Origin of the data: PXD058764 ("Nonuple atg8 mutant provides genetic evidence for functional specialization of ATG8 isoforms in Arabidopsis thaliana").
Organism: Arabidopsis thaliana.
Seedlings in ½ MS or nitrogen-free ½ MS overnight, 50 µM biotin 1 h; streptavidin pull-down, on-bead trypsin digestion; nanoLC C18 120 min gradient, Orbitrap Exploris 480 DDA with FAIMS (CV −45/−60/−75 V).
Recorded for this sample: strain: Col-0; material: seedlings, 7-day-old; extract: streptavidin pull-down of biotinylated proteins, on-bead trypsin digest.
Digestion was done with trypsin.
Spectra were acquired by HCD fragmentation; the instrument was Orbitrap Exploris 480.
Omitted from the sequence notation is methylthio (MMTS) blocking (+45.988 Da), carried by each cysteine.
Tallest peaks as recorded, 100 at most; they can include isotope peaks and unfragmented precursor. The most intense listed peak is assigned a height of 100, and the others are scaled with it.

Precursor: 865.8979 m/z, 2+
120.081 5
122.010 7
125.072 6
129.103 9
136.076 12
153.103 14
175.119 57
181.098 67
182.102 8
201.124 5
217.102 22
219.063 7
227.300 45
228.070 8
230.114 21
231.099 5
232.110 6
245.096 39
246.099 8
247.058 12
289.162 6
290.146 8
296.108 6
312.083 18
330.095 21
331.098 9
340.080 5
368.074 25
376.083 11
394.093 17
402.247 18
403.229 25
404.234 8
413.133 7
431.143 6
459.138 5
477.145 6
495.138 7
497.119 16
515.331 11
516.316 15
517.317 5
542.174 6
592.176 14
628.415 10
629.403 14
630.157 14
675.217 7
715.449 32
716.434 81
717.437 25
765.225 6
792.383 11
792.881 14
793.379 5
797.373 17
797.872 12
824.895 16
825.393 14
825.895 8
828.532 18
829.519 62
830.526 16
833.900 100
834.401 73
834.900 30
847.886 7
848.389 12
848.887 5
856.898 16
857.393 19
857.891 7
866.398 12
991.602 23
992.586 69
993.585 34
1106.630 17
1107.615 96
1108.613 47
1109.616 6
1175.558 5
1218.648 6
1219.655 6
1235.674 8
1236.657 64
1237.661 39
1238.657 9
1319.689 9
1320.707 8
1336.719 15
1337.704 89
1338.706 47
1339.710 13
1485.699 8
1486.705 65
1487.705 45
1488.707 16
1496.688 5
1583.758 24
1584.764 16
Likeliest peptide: M(+15.99)PCTEDYLSLILN(+0.98)R
How sure: 0.85
Other candidates: none
Error: +5.0 ppm; Matched intensity: 75%; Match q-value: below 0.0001; Protein match: Albumin (ALB, P02769); Position in protein: 469-482; Neutral mass: 1729.781 Da; Residues the ladder does not order: none
Ions assigned: y1 (175.12), y2 (290.15), y3 (403.23), y4 (516.32), y5 (629.40), y6 (716.43), y7 (829.52), y8 (992.59), y9 (1107.62), y10 (1236.66), y11 (1337.70), y12 (1486.71), y13 (1583.76), y13^2 (792.38), b2 (245.10), b3 (394.09), b4 (495.14), y10-18 (1218.65), y11-18 (1319.69), b2-64 (181.10), b3-64 (330.10), b3-18 (376.08), b4-64 (431.14), b6-64 (675.22), a2 (217.10), prec-64^2 (833.90), prec-18^2 (856.90), prec-17^2 (857.39), int(LS) (201.12), int(PC-28) (219.06), int(TE) (231.10), int(PC) (247.06), int(PCTED) (592.18), immonium Y (136.08), b2-64 13C (182.10), b2 13C (246.10), b3-64 13C (331.10), y3 13C (404.23), y4 13C (517.32), y6 13C (717.44), y13^2 13C (792.88), y13^2 13C2 (793.38), y7 13C (830.53), prec-64^2 13C (834.40), prec-64^2 13C2 (834.90), prec-17^2 13C (857.89), y8 13C (993.59), y9 13C (1108.61), y9 13C2 (1109.62), y10-18 13C (1219.66), y10 13C (1237.66), y10 13C2 (1238.66), y11 13C (1338.71), y11 13C2 (1339.71), y12 13C (1487.71), y12 13C2 (1488.71), y13 13C (1584.76)